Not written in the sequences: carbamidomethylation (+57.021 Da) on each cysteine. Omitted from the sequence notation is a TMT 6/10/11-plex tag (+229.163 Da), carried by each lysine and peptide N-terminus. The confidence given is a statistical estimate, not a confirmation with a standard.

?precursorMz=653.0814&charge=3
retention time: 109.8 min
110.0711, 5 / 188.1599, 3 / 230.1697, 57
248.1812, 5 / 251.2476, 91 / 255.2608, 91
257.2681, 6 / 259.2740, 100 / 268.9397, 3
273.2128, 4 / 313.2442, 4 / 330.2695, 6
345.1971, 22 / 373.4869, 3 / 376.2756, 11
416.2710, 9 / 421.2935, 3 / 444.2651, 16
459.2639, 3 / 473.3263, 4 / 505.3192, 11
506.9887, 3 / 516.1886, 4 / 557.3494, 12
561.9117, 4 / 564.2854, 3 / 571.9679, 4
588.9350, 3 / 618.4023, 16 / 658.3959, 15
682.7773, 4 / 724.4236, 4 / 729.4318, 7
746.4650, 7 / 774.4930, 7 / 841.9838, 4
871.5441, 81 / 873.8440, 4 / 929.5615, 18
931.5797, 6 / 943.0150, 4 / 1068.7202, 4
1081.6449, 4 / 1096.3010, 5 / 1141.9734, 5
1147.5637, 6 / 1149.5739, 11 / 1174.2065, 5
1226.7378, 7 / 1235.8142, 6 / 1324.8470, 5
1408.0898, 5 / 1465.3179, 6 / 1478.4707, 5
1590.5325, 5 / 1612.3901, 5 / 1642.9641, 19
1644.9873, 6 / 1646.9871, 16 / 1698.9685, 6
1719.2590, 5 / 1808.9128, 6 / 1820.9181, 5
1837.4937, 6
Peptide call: DVITAKPGVIEK
ID confidence: high, 99%
Modified residues: only the fixed ones
Precursor mass error: -0.2 ppm
Matched intensity: 32%
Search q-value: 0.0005
From protein: Calponin-homology (CH) domain-containing protein (MGAL_10B066555, A0A8B6CJY6)
Protein positions: 100-111
Organism: Mytilus galloprovincialis
Neutral mass: 1956.222 Da
Order not shown by the fragments: G8-V9
Labelled peaks: 230.1697 [tag ion], 345.1971 [b1], 376.2756 [y1], 416.2710 [a2], 444.2651 [b2], 505.3192 [y2], 557.3494 [b3], 618.4023 [y3], 658.3959 [b4], 729.4318 [b5], 774.4930 [y5], 871.5441 [y6]

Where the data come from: Sample species: Mytilus galloprovincialis. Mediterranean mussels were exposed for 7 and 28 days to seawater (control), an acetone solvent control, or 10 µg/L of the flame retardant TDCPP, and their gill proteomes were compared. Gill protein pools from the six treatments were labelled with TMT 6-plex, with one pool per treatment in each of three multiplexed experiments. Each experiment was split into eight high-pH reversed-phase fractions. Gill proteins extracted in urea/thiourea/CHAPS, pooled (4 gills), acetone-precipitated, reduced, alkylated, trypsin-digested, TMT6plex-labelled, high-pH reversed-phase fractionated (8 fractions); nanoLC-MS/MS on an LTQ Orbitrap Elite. Sample details: run type: fraction series; material: gills; mixed conditions: control, solvent control (acetone) and TDCPP 10 µg/L at 7 and 28 days; extract: high pH reversed-phase peptide fraction; fraction: fraction 6. Proteins were subjected to digestion with trypsin. The experiment used LTQ Orbitrap Elite as its mass spectrometer.